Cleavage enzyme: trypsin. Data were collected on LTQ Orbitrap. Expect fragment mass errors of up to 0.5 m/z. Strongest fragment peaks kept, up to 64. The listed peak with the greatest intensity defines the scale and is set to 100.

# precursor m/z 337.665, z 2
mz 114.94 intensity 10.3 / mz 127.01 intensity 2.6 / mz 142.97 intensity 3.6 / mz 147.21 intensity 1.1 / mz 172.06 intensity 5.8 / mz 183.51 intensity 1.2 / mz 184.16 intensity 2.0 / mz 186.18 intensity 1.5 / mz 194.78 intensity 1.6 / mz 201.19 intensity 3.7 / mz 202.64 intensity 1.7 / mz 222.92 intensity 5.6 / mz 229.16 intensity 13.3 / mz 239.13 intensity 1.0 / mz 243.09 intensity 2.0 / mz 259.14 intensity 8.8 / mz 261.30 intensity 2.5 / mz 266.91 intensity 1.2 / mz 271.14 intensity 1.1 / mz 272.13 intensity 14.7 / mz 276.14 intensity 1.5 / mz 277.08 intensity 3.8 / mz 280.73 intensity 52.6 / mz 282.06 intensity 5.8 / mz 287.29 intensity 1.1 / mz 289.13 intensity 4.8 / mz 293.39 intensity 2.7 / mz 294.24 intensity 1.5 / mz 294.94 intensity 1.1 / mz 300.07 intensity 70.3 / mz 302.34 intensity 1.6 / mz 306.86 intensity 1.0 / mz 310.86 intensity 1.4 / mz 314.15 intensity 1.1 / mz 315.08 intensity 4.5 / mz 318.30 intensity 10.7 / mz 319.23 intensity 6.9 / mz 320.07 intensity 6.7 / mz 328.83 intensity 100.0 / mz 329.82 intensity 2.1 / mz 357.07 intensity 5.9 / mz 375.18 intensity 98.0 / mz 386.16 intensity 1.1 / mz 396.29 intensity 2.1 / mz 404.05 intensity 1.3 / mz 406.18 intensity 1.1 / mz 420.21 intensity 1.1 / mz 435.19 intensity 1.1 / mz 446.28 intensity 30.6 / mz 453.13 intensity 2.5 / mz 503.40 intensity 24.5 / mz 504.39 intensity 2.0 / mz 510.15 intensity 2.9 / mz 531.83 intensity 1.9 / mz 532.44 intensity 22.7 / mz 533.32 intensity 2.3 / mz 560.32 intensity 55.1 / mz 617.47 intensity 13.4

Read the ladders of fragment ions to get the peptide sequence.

For precursor m/z 337.665 and charge 2+: neutral mass 673.315 Da.

y ions in order from the C-terminus, measured from water plus a proton (19.018):
y ion 261.30: +242.28 = possibly E + L/I, or K/Q + N
y ion 318.30: +57.00 = G
y ion 375.18: +56.88 = G
y ion 446.28: +71.10 = A
y ion 503.40: +57.12 = G
y ion 560.32: +56.92 = G
y ion 617.47: +57.15 = G
From the final y ion to the whole peptide (MH+): 56.85 = G

b series, reading in from the N-terminus, initial value a proton (1.007):
b ion 114.94: +113.93 = possibly N, or G + G
b ion 172.06: +57.12 = G
b ion 229.16: +57.10 = G
b ion 300.07: +70.91 = A
b ion 357.07: +57.00 = G

Result: GGGGAGG{242.28}, incomplete where a mass is shown.

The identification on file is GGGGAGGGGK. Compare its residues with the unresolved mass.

GGK weighs 242.138, for the gap of 242.28.
Its calculated mass is 673.314 Da, and the precursor gives 673.315.

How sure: 0.99
Identified fragments: 114.94 b2, 172.06 b3, 201.19 a4, 229.16 b4, 261.30 y3, 280.73 y8 2+, 282.06 b5-H2O, 300.07 b5, 318.30 y4, 328.83 precursor-H2O 2+, 357.07 b6, 375.18 y5, 396.29 b7-H2O, 446.28 y6, 453.13 b8-H2O, 503.40 y7, 504.39 y7 M+1, 510.15 b9-H2O, 560.32 y8, 617.47 y9